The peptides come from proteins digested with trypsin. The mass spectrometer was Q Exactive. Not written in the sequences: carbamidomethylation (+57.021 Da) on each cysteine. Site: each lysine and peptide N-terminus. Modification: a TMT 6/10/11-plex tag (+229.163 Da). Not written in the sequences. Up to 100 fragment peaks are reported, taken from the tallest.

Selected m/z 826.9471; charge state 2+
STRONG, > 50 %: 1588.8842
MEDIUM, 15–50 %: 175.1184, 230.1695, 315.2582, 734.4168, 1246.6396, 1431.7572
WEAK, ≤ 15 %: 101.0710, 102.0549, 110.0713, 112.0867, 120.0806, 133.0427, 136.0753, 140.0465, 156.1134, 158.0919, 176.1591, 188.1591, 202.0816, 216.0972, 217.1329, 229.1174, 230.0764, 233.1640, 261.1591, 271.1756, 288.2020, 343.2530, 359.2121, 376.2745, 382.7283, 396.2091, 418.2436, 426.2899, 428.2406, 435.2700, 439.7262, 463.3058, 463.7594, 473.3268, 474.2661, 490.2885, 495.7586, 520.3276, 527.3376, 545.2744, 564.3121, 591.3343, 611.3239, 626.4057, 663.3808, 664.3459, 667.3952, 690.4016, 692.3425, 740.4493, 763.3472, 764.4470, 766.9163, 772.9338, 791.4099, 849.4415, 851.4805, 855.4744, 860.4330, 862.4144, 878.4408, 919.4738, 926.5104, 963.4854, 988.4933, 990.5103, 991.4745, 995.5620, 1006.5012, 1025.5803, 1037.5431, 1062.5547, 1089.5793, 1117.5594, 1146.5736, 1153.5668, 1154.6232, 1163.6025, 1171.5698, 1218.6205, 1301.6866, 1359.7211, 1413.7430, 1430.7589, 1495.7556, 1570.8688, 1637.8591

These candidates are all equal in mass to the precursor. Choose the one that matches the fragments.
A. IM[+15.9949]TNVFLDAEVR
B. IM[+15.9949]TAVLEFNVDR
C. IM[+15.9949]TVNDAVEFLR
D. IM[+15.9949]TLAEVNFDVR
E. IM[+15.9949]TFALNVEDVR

Answer: C, IM[+15.9949]TVNDAVEFLR.

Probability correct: 0.99
Matched peaks:
- 102.05: E immonium
- 112.09: R-NH3 immonium
- 120.08: F immonium
- 158.09: y1-NH3+
- 175.12: y1+
- 230.17: whole tag
- 271.18: y2-NH3+
- 288.20: y2+
- 315.26: a1+
- 343.25: b1+
- 418.24: y3-NH3+
- 426.29: b2-CH4SO+
- 435.27: y3+
- 490.29: b2+
- 527.34: b3-CH4SO+
- 564.31: y4+
- 591.33: b3+
- 626.41: b4-CH4SO+
- 663.38: y5+
- 690.40: b4+
- 734.42: y6+
- 740.45: b5-CH4SO+
- 849.44: y7+
- 855.47: b6-CH4SO+
- 919.47: b6+
- 926.51: b7-CH4SO+
- 963.49: y8+
- 990.51: b7+
- 1025.58: b8-CH4SO+
- 1062.55: y9+
- 1089.58: b8+
- 1146.57: y10-NH3+
- 1154.62: b9-CH4SO+
- 1163.60: y10+
- 1218.62: b9+
- 1246.64: y11-CH4SO+
- 1301.69: b10-CH4SO+